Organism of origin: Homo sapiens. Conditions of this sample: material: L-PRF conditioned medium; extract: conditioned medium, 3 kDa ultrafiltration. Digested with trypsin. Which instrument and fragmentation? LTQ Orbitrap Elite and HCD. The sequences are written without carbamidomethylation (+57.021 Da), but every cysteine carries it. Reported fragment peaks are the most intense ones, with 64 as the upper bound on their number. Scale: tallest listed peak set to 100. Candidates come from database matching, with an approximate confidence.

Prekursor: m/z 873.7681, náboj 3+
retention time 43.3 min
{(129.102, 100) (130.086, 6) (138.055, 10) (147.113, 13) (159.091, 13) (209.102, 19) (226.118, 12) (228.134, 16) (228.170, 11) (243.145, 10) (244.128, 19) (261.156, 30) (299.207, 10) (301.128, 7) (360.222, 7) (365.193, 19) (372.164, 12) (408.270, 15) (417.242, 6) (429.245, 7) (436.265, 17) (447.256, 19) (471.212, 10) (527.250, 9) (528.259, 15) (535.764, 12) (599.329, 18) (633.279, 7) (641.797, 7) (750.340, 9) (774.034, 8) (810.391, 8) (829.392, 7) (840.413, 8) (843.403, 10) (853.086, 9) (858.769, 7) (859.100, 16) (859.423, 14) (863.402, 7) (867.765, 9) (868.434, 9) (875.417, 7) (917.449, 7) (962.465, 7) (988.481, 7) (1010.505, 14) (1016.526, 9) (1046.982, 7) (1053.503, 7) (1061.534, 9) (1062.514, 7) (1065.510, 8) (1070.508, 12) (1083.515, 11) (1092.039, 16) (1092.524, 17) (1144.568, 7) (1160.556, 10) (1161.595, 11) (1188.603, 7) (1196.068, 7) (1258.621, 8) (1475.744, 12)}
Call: VKAHYGGFTVQNEANKYQISVNK with an aluminium ion in place of three protons (+23.958 Da); the site is not settled
P(correct): 0.40
Competing matches: anything else (0.60)
Neutral mass: 2618.282 Da
Ion assignments:
y1-18: 129.102
y1-17: 130.086
y1: 147.113
b2: 228.170
y2-18: 243.145
y2-17: 244.128
y2: 261.156
b3: 299.207
y3: 360.222
internal AHY: 372.164
a4: 408.270
y4-18: 429.245
b4: 436.265
y4: 447.256
b5: 599.329
b8-17: 843.403
prec-18^3: 867.765
y19-18^2: 1083.515
y19^2: 1092.524
b11: 1188.603